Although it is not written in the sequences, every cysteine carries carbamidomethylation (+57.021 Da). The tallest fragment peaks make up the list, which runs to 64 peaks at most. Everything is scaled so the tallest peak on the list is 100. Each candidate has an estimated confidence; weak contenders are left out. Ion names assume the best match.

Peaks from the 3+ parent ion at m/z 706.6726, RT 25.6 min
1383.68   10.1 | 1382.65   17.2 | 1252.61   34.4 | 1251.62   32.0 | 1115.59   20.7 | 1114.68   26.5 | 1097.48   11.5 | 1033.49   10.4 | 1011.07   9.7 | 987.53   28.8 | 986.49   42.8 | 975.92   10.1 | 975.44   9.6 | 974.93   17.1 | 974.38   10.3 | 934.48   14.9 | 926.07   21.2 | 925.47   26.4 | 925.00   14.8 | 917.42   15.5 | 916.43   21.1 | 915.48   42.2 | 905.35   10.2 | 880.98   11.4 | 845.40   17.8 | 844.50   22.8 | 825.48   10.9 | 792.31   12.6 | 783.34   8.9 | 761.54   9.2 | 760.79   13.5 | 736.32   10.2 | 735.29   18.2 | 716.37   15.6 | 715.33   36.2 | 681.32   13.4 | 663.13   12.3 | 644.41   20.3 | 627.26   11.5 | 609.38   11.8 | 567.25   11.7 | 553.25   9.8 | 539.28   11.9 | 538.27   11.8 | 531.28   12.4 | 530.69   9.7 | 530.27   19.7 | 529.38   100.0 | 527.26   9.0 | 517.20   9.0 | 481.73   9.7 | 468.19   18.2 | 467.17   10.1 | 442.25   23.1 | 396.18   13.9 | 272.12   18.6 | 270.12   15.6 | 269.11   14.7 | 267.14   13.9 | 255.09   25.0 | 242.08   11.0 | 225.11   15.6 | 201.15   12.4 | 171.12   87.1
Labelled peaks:
272.12: y2
442.25: y4
529.38: y5
644.41: y6
715.33: y7
844.50: y8
915.48: y9
986.49: y10
1114.68: y11
1251.62: y12
1382.65: y13
925.00: y17++
974.93: y18++
171.12: b2
270.12: b3
567.25: b10++
1097.48: y11-NH3
530.27: y5 13C
716.37: y7 13C
916.43: y9 13C
987.53: y10 13C
1115.59: y11 13C
1383.68: y13 13C
Candidate: VAVAEEHMHQAAEADSGLPR
Chance of being right: 99%
Modifications: none
Chemical formula: C88H140N28O31S
Calculated mass: 2116.9960 Da
Error: -0.0 ppm
Protein: SAP domain-containing protein (CHLRE_15g635650v5, A0A0M5MUP5)
Location: 1438-1457
Protein's organism: Chlamydomonas reinhardtii

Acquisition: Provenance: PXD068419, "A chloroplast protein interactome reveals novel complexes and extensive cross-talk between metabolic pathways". The biological source of the sample is Chlamydomonas reinhardtii. Experimental condition: material: cells; genotype: expressing Venus-3xFLAG-tagged chloroplast protein; treatment: anti-FLAG affinity purification; medium: TP medium, air bubbling, 150 umol photons m-2 s-1 light; extract: FLAG pull-down eluate, in-gel tryptic digest. The sample was digested using trypsin. MS instrument: Orbitrap Fusion Lumos. Fragment m/z values are accurate only to about 0.5.